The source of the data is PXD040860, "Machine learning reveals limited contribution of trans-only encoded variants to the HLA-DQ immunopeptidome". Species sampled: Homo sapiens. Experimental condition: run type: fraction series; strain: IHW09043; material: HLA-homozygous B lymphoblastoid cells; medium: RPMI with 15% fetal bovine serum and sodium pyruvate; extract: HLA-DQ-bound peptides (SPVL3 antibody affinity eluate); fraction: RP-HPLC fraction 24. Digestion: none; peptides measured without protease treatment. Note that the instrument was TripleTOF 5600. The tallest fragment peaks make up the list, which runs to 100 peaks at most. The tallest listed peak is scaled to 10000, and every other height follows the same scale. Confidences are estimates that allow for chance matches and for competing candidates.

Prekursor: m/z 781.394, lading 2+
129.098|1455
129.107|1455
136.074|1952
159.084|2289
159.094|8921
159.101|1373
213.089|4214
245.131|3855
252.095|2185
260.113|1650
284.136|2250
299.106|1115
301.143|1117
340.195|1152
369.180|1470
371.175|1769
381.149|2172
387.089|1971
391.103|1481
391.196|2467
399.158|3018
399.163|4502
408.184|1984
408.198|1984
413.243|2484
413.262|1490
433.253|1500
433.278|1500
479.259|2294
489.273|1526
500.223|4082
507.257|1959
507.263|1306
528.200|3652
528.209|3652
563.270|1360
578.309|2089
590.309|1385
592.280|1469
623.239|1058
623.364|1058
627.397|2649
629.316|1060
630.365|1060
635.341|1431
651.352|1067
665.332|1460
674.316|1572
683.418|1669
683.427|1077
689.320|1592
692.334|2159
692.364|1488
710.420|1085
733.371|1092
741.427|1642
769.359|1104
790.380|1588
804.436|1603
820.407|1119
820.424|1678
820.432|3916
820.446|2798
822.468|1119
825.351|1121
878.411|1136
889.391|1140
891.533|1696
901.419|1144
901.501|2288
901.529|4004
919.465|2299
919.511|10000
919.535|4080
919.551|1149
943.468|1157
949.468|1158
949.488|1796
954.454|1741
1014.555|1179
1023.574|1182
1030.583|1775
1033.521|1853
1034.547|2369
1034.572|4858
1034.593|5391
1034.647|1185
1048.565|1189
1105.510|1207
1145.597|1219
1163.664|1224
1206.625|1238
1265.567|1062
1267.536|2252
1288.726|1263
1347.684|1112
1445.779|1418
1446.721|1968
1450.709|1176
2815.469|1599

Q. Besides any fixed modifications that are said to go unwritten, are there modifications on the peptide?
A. No modification to report.

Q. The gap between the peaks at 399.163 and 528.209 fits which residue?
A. Observed difference: 129.046. Matching residue: glutamate (E). Residue mass: 129.043.

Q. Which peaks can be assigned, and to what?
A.
  627.397 y7
  1034.572 y10 +PFY
  1163.664 y11 +E
  213.089 b2 +DP
  399.163 b3 +W
  528.209 b4 +E
  1105.510 b9
  1347.684 b12 +GGK
  674.316 b12^2
  1446.721 b13 +V
  1145.597 y11-18
  381.149 b3-18
  665.332 b12-18^2
  371.175 a3
  500.223 a4
  391.196 int. YVAG
  408.198 int. PFY
  507.263 int. PFYV
  578.309 int. PFYVA
  136.074 imm(Y)
  159.094 imm(W)

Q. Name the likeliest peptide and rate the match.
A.
#1 DPWEPFYVAGGKVP, probability 0.99

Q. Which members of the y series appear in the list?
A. y7, y10 and y11.

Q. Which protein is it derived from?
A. Beta-1,4-glucuronyltransferase 1 (B4GAT1, O43505), residues 323 to 336.